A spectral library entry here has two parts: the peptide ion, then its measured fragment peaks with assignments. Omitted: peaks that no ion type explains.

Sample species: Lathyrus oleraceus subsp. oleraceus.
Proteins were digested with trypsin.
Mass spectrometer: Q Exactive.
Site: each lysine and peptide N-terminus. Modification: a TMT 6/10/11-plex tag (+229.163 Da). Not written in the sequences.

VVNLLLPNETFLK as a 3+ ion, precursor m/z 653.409
120.0809 / 0.13 "imm F"
184.1080 / 0.05 "internal PN-CO"
212.1028 / 0.30 "internal PN"
214.1182 / 0.01 "internal VN"
216.0982 / 0.01 "internal NE-CO"
221.1286 / 0.03 "internal TF-CO"
226.0820 / 0.02 "internal NE-H2O"
230.1700 / 0.35 "cleaved tag"
244.0925 / 0.05 "internal NE"
249.1230 / 0.01 "internal TF"
301.2433 / 0.11 "a1"
327.1299 / 0.05 "internal NET-H2O"
329.2382 / 0.24 "b1"
341.1451 / 0.16 "internal PNE"
345.1400 / 0.02 "internal NET"
376.2751 / 0.49 "y1"
400.3122 / 0.02 "a2"
428.3065 / 0.21 "b2"
442.1929 / 0.03 "internal PNET"
471.3482 / 0.01 "y2-H2O"
489.3593 / 0.39 "y2"
514.3552 / 0.08 "a3"
542.3494 / 0.97 "b3"
589.2642 / 0.01 "internal PNETF"
627.4383 / 0.31 "a4"
636.4274 / 0.26 "y3"
655.4333 / 1.00 "b4"
737.4752 / 0.16 "y4"
740.5244 / 0.07 "a5"
751.4924 / 0.01 "b5-NH3"
768.5174 / 0.62 "b5"
848.5104 / 0.02 "y5-H2O"
853.6113 / 0.02 "a6"
866.5175 / 0.08 "y5"
881.6026 / 0.14 "b6"
980.5595 / 0.06 "y6"
1060.5931 / 0.01 "y7-NH3"
1077.6138 / 0.08 "y7"
Chance of being right: 99%

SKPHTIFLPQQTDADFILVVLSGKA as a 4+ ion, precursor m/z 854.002
110.0715 / 0.10 "imm H"
120.0809 / 0.14 "imm F"
185.1646 / 0.03 "internal LV-CO"
187.0714 / 0.02 "internal DA"
213.1595 / 0.03 "internal LV"
217.0815 / 0.01 "internal TD"
226.1187 / 0.08 "internal PQ"
227.1754 / 0.02 "internal IL"
230.1700 / 0.18 "cleaved tag"
235.1173 / 0.04 "internal PH"
288.1188 / 0.01 "internal TDA"
302.0983 / 0.02 "internal DAD"
354.1767 / 0.07 "internal PQQ"
403.1454 / 0.03 "internal TDAD"
430.2860 / 0.01 "y2-NH3"
447.3138 / 0.07 "y2"
461.6233 / 0.02 "b8+++"
486.3235 / 0.02 "y3-H2O"
496.3139 / 0.02 "b5-H2O++"
504.3341 / 0.28 "y3"
570.2515 / 0.04 "internal PQQTD"
591.3658 / 0.25 "y4"
674.4583 / 0.04 "b2"
704.4501 / 0.15 "y5"
713.3941 / 0.02 "b15+++"
740.4553 / 0.02 "b9++"
803.5170 / 0.04 "y6"
902.5889 / 0.03 "y7"
908.5737 / 0.06 "b4"
1009.6237 / 0.08 "b5"
1094.7058 / 0.05 "a6"
1104.6938 / 0.04 "b6-H2O"
1122.7046 / 0.26 "b6"
1241.7770 / 0.08 "a7"
1269.7721 / 0.67 "b7"
1354.8545 / 0.11 "a8"
1382.8589 / 1.00 "b8"
1579.9707 / 0.03 "a10"
1607.9640 / 0.26 "b10"
1736.0280 / 0.18 "b11"
1934.0801 / 0.06 "y16"
1952.0981 / 0.11 "b13"
2120.1477 / 0.07 "b15-H2O"
2138.1633 / 0.42 "b15"
2285.2310 / 0.05 "b16"
Chance of being right: 99%